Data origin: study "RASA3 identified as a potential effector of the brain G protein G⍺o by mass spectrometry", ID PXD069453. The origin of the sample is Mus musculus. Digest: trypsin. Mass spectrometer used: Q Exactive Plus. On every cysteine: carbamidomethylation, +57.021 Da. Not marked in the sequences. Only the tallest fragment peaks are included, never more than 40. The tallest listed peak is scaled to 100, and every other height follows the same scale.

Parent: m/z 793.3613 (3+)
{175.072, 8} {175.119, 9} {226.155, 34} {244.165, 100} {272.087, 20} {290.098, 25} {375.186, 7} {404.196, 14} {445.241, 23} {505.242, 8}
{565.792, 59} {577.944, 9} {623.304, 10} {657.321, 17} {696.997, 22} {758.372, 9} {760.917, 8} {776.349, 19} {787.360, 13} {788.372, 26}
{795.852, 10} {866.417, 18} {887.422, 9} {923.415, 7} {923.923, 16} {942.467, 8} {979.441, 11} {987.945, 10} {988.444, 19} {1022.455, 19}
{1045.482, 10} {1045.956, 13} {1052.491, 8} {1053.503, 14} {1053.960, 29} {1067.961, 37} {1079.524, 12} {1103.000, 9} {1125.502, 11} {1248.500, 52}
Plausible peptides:
1. SSDLEDNRSEDSVRPWTCPK	secure
Calculated monoisotopic mass: 2377.0605 Da; Bond coverage: 11 of 19; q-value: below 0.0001; From protein: Signal-induced proliferation-associated 1-like protein 1 (Sipa1l1, Q8C0T5); Position in protein: 310-329; Organism: Mus musculus; Residues whose order the peaks leave open: N7-E10, S12-R14, P15-W16, P19-K20
Matched peaks:
- y2, 244.165
- y9++, 565.792
- b11, 1248.500
- b18++, 1067.961
- y2-H2O, 226.155
- y6, 788.372
- b3, 290.098
- y17+++, 696.997
- b3-H2O, 272.087
- y16++, 988.444
- y14++, 866.417
- y15++, 923.923
- y3, 404.196
- precursor-H2O+++, 787.360
- b17-NH3++, 979.441
- b17++, 987.945
- b14++, 795.852
- y10++, 623.304
- b2, 175.072
- y4, 505.242